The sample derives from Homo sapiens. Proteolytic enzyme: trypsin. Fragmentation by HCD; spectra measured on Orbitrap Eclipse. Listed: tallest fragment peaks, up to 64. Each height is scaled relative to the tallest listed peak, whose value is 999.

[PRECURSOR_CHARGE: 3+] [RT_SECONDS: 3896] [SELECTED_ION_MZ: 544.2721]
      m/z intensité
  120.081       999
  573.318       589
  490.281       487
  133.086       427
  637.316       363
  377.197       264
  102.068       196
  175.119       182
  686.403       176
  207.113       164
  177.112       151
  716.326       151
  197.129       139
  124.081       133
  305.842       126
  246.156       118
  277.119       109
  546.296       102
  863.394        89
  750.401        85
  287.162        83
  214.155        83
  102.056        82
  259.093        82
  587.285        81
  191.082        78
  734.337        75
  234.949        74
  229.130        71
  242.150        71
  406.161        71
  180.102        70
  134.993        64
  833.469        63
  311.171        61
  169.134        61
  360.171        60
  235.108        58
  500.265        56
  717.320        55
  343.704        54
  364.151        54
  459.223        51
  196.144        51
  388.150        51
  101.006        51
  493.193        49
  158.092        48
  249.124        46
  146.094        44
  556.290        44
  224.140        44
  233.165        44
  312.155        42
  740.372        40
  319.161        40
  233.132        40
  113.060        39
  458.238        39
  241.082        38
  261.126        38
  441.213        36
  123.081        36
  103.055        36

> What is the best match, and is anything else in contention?
QLSFEEFIM[+15.9949]LMAR [99%]

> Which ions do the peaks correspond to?
102.056 = imm(E), 120.081 = imm(F), 158.092 = y1-NH3, 175.119 = y1, 207.113 = internal-SF-CO, 214.155 = a2, 224.140 = b2-H2O, 229.130 = y2-NH3, 233.132 = internal-IM[+15.9949]-CO, 235.108 = internal-SF, 241.082 = internal-EE-H2O, 242.150 = b2, 246.156 = y2, 249.124 = internal-FE-CO, 259.093 = internal-EE, 261.126 = internal-IM[+15.9949], 277.119 = internal-FE, 287.162 = y5-CH4SO 2+, 311.171 = b3-H2O, 312.155 = b3-NH3, 319.161 = y5 2+, 360.171 = y3-NH3, 364.151 = internal-SFE, 377.197 = y3, 388.150 = internal-FEE-H2O, 406.161 = internal-FEE, 458.238 = b4-H2O, 459.223 = b4-NH3, 490.281 = y4, 493.193 = internal-SFEE, 573.318 = y5-CH4SO, 587.285 = b5-H2O, 637.316 = y5, 686.403 = y6-CH4SO, 716.326 = b6-H2O, 734.337 = b6, 750.401 = y6, 833.469 = y7-CH4SO, 863.394 = b7-H2O

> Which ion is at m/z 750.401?
You are looking at y6 at m/z 750.401, which corresponds to the last 6 residues (IMLMAR), charge 1+.